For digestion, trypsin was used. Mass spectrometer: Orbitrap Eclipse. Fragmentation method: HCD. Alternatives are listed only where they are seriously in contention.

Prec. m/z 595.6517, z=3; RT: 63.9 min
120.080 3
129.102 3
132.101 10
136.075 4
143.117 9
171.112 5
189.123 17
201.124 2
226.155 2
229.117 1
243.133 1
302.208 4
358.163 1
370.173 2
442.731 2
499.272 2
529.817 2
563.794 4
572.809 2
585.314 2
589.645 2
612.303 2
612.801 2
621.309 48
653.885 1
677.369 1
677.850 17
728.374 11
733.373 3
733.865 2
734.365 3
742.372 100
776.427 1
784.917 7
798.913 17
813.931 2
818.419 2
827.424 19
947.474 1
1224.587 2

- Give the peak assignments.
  [(132.101, "y1"), (189.123, "y2"), (302.208, "y3"), (442.731, "b7^2+"), (499.272, "b8^2+"), (563.794, "b9^2+"), (621.309, "b10^2+"), (677.850, "b11^2+"), (742.372, "b12^2+"), (798.913, "b13^2+"), (827.424, "b14^2+"), (171.112, "y2-18"), (1224.587, "b10-17"), (612.303, "b10-18^2+"), (612.801, "b10-17^2+"), (733.373, "b12-18^2+"), (733.865, "b12-17^2+"), (818.419, "b14-18^2+"), (589.645, "prec-18^3+"), (201.124, "int DL-28"), (229.117, "int DL"), (243.133, "int LE"), (734.365, "b12-17^2+ isotope")]

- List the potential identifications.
  RRALEEELEDLELGL
Match probability: 99%
Other candidates: none found

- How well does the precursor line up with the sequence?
  Since the calculated m/z is 595.6511, the error works out to +0.9 ppm.

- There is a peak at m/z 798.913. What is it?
  m/z 798.913: b13^2+, the first 13 residues (RRALEEELEDLEL), charge 2+.